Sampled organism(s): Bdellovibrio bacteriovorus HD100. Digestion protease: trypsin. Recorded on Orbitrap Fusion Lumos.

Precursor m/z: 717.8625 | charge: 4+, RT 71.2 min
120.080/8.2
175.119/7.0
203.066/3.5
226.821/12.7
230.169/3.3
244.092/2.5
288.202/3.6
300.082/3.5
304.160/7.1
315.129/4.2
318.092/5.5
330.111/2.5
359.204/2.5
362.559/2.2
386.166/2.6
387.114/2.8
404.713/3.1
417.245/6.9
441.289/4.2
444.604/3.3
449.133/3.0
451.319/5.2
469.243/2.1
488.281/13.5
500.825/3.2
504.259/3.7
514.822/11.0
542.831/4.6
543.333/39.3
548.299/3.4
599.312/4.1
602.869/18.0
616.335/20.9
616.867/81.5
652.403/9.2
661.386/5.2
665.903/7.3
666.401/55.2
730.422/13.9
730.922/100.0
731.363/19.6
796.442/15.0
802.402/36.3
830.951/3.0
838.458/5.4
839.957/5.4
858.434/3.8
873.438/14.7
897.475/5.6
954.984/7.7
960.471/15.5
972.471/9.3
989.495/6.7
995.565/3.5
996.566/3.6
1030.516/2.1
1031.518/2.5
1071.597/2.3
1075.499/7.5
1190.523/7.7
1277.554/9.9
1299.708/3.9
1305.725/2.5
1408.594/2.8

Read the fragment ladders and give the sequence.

Neutral precursor mass: 2867.421 Da, from m/z 717.8625 at charge 4+.

With water plus a proton (19.018) as the starting point, the y ladder from the C-terminus reads:
y1 175.119: +156.101 = R
y2 304.160: +129.041 = E
y3 417.245: +113.085 = L/I
y4 488.281: +71.036 = A
y5 616.335: +128.054 = Q
y6 731.363: +115.028 = D
y7 802.402: +71.039 = A
y8 873.438: +71.036 = A
y9 960.471: +87.033 = S
y10 1075.499: +115.028 = D
y11 1190.523: +115.024 = D
y12 1277.554: +87.031 = S
y13 1408.594: +131.040 = M
The gap from the last y ion to the whole peptide (MH+) is 1459.83, which corresponds to a gap that this step does not resolve

Partial sequence: [1459.83]MSDDSAADQALER. Mass does not tell L from I, so L stands for either.

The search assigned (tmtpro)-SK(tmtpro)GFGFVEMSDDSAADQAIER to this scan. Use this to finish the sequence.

1459.83 Da is (tmtpro)-SK(tmtpro)GFGFVE, whose residues add up to 1459.832.
The peptide's calculated mass is 2867.426 Da.

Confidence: 0.99
Labelled peaks:
| m/z | ion |
|---|---|
| 175.119 | y1 |
| 304.160 | y2 |
| 417.245 | y3 |
| 488.281 | y4 |
| 616.335 | y5 |
| 731.363 | y6 |
| 802.402 | y7 |
| 873.438 | y8 |
| 960.471 | y9 |
| 1075.499 | y10 |
| 1190.523 | y11 |
| 1277.554 | y12 |
| 1408.594 | y13 |
| 441.289 | b3^2+ |
| 514.822 | b4^2+ |
| 543.333 | b5^2+ |
| 616.867 | b6^2+ |
| 666.401 | b7^2+ |
| 730.922 | b8^2+ |
| 796.442 | b9^2+ |
| 839.957 | b10^2+ |
| 897.475 | b11^2+ |
| 954.984 | b12^2+ |
| 599.312 | y5-NH3 |
| 830.951 | b10-H2O^2+ |
| 989.495 | b13-H2O^2+ |
| 203.066 | int(SD) |
| 244.092 | int(DQ) |
| 300.082 | int(SDD-H2O) |
| 315.129 | int(ADQ) |
| 318.092 | int(SDD) |
| 386.166 | int(AADQ) |
| 449.133 | int(MSDD) |
| 120.080 | immonium F |